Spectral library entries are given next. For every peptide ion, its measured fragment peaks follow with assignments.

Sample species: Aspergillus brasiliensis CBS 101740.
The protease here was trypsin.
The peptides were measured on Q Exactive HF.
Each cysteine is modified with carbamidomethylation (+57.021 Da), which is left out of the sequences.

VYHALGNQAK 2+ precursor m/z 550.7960
77.274 16
80.121 15
84.081 27 K-NH3 immonium
96.106 16
110.071 100 H immonium
129.102 80 y1-H2O
136.076 42 Y immonium
147.113 30 y1
150.059 15
184.104 14
188.103 17
209.104 36 int. HA
218.150 18 y2
235.143 28 a2
301.126 24
400.199 53 b3
419.728 97 y8++
501.257 24 y9++
501.763 25 y9++ isotope
518.273 19
630.358 49 y6
631.352 20
701.389 68 y7
767.338 14
835.599 18
838.457 19 y8
Conf.: 99%

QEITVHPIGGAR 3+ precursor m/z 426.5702
101.071 5 a1
102.055 2 E immonium
107.732 3
110.071 76 H immonium
112.087 2 R-NH3 immonium
120.080 3
121.621 2
129.066 5 int. GA
147.112 2
166.060 4
167.081 4
173.128 7
175.119 8 y1
183.149 19 int. PI-CO
187.143 3 int. IT-CO
191.117 2
195.076 8
197.128 5 int. IT-H2O
209.139 3 int. VH-CO
211.143 4 int. PI
212.103 5
213.085 5
215.139 5 int. IT
220.107 3
230.112 4 a2
235.119 3 int. HP
237.133 8 int. VH
240.097 7 b2-H2O
241.080 9 b2-NH3
258.107 2 b2
276.145 2
285.671 21 y6++
308.160 3
320.171 4 int. TVH-H2O
326.170 2
338.182 16 int. TVH
343.169 4 y4-NH3
345.193 9
345.684 6 b6-H2O++
353.181 5 b3-H2O
354.154 2
354.201 32 y7++
360.198 35 y4
403.733 3 y8++
410.201 3
420.565 4 p-H2O+++
436.219 11
437.210 3
454.248 8
454.758 7
455.223 2
456.257 2 y5-NH3
473.283 19 y5
509.268 4
510.299 2
510.800 4 y10++
519.254 4
535.287 12
552.322 4
553.302 12 b5-H2O
570.335 100 y6
673.346 2
707.397 10 y7
1256.297 2
Conf.: 99%

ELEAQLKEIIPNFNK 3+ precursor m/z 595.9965
129.102 30 y1-H2O
130.086 6 y1-NH3
136.074 5
141.065 5
147.112 11 y1
175.119 8
178.051 4
184.109 5 int. PN-CO
197.127 24
200.102 10 int. AQ
201.087 5 int. EA
212.103 24 int. PN
214.144 6
215.139 39 a2
225.077 4
225.123 12 b2-H2O
226.118 11
239.093 6
243.133 8 b2
244.128 6 y2-NH3
261.155 13 y2
262.116 5 int. NF
299.061 4
310.161 19 y5++
311.133 6 int. EAQ-H2O
329.144 9 int. EAQ
336.575 4
354.164 12 b3-H2O
355.072 5
357.065 12
359.170 10 int. PNF
371.225 6 int. LKE
386.527 4
408.223 16 y3
425.202 10 b4-H2O
442.229 6 int. LEAQ
473.212 7 int. PNFN
474.200 7
475.509 5
484.311 7 int. LKEI
522.264 12 y4
553.258 18 b5-H2O
570.323 5
602.290 12 y5-NH3
619.318 100 y5
666.341 9 b6-H2O
683.408 8
688.322 6
732.397 8 y6
772.919 6
796.502 5
812.445 5 b7
905.472 9
923.482 38 b8-H2O
941.484 6 b8
974.524 7 y8
1036.555 18 b9-H2O
Conf.: 99%